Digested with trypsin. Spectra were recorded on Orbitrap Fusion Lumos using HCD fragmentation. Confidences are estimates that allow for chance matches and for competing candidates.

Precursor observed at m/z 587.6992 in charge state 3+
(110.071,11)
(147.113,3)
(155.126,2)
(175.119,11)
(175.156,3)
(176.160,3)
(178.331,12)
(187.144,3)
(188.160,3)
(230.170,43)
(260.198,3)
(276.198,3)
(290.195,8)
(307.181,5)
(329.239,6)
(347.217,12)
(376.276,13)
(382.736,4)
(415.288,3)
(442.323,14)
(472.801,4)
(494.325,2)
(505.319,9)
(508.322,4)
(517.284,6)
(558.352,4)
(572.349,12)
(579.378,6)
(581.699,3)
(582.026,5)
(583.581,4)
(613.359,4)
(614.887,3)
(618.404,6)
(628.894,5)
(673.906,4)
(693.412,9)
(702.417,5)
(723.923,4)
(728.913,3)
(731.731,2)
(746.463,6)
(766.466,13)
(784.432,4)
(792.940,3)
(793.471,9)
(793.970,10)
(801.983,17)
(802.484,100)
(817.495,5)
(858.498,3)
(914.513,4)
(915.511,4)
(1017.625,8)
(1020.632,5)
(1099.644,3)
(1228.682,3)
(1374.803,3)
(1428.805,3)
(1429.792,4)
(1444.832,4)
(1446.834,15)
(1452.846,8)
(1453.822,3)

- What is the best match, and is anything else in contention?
  GK[TMT6plex]GDK[TMT6plex]AQIEK[TMT6plex]
Match probability: 99%

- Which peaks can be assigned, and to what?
  - 376.276: y1 +K[TMT6plex]
- 505.319: y2 +E
- 618.404: y3 +I
- 746.463: y4 +Q
- 817.495: y5 +A
- 673.906: y8++ +GDK[TMT6plex]
- 415.288: b2 +GK[TMT6plex]
- 472.801: b5++ +GDK[TMT6plex]
- 508.322: b6++ +A
- 572.349: b7++ +Q
- 628.894: b8++ +I
- 693.412: b9++ +E
- 581.699: prec-H2O+++
- 582.026: prec-NH3+++
- 230.170: cleaved tag

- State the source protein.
  60 kDa heat shock protein, mitochondrial (HSPD1, P10809), residues 360 to 369.